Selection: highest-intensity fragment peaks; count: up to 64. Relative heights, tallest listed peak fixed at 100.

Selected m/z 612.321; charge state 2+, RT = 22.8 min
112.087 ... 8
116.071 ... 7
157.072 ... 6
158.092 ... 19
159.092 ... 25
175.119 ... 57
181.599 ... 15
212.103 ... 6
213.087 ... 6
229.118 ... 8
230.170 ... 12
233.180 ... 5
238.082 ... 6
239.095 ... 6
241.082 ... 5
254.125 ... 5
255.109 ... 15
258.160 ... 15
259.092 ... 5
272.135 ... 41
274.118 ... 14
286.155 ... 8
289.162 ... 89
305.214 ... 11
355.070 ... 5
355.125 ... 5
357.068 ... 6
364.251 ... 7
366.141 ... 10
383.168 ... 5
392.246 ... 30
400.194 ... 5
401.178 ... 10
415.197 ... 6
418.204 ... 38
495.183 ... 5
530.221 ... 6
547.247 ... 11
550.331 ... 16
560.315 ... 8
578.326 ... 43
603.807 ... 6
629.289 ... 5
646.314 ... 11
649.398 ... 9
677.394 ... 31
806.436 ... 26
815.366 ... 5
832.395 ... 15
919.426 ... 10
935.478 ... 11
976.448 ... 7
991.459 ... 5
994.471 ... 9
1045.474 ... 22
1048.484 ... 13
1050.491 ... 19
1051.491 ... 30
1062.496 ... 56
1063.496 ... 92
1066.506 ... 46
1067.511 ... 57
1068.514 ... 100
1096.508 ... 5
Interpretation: [TMTpro]-SWVEENR - near certain
Mods: a TMTpro tag on the N-terminus | Chemical formula: C47[13C]7H83N13[15N]2O17 | Intensity explained: 49% | Bond coverage: 6 of 6 | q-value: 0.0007 | From protein: 3-hydroxyanthranilate 3,4-dioxygenase (Haao, Q78JT3) | Location: 9-15 | Order taken from the database: none
Fragment ions: immonium R-NH3 (112.087) | y1-NH3 (158.092) | immonium W (159.092) | y1 (175.119) | internal VE (229.118) | internal EE-H2O (241.082) | internal WV-CO (258.160) | internal EE (259.092) | y2-NH3 (272.135) | internal WV (286.155) | y2 (289.162) | cleaved tag (305.214) | a1 (364.251) | b1 (392.246) | y3-H2O (400.194) | y3-NH3 (401.178) | internal WVE (415.197) | y3 (418.204) | y4-NH3 (530.221) | y4 (547.247) | a2 (550.331) | b2-H2O (560.315) | b2 (578.326) | prec-NH3^2+ (603.807) | y5-NH3 (629.289) | y5 (646.314) | a3 (649.398) | b3 (677.394) | b4 (806.436) | y6-NH3 (815.366) | y6 (832.395) | b5 (935.478)

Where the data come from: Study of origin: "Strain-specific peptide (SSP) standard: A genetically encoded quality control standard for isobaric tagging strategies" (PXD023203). Taxonomy: Mus musculus. Proteins were proteolysed with trypsin. Fragmentation: HCD; instrument: Orbitrap Eclipse.